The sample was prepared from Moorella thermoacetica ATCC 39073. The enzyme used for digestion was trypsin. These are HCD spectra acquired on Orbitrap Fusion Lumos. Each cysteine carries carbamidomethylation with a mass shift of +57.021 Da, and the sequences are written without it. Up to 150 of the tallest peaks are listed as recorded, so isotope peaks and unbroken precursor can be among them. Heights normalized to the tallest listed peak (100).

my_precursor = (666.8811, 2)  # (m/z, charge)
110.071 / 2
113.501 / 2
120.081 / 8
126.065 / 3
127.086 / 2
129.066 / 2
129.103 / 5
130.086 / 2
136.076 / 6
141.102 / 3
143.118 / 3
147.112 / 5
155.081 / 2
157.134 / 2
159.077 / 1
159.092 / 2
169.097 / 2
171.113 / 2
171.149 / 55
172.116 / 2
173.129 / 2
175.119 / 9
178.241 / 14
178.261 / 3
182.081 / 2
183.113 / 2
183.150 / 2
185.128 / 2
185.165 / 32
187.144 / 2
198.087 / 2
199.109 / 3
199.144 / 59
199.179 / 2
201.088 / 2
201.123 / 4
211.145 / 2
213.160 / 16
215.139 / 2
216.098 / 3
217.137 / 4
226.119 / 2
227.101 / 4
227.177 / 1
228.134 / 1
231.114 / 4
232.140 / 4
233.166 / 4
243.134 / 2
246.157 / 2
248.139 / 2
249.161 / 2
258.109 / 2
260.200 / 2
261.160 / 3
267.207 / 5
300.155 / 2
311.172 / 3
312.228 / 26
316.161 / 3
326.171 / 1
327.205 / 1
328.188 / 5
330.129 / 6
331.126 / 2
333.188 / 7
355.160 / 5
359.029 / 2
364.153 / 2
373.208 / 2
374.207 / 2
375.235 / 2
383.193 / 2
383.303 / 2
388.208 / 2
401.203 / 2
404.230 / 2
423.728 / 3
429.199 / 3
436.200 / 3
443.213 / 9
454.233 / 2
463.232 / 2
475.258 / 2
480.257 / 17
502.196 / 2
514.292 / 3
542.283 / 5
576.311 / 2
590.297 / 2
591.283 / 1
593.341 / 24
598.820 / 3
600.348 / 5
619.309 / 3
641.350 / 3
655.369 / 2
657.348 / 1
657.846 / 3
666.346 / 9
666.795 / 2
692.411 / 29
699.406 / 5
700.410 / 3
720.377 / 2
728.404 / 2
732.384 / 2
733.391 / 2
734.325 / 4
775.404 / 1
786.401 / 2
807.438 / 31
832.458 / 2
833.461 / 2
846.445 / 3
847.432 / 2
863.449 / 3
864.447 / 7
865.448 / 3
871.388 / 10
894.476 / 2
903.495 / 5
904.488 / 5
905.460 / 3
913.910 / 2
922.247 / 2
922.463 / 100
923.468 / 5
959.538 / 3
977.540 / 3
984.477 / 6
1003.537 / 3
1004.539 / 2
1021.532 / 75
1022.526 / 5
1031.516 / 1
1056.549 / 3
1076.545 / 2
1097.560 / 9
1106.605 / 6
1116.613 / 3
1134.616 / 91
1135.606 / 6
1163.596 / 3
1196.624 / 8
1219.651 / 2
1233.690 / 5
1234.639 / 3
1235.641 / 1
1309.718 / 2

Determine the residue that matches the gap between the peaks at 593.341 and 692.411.
That is a gap of 99.070, so it matches valine (V) (residue mass 99.068).

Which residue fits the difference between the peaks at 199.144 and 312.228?
They sit 113.084 apart, and that matches leucine or isoleucine (L/I) (residue mass 113.084).

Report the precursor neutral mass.
The calculation (m/z − 1.00728) × 2 returns 1331.748 Da.

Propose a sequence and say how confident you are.
VVLVDDVLFTGR (0.99)

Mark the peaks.
175.119: y1
232.140: y2
333.188: y3
480.257: y4
593.341: y5
692.411: y6
807.438: y7
922.463: y8
1021.532: y9
1134.616: y10
1233.690: y11
199.144: b2
312.228: b3
641.350: b6
316.161: y3-NH3
463.232: y4-NH3
576.311: y5-NH3
1116.613: y10-H2O
171.149: a2
159.077: TG internal
185.165: VL-CO internal
213.160: VL internal
233.166: LF-CO internal
261.160: LF internal
328.188: LVD internal
330.129: VDD internal
429.199: VDDV internal
443.213: LVDD internal
475.258: DVLF internal
120.081: imm. F
923.468: y8 iso1

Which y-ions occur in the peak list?
y1, y2, y3, y4, y5, y6, y7, y8, y9, y10 and y11.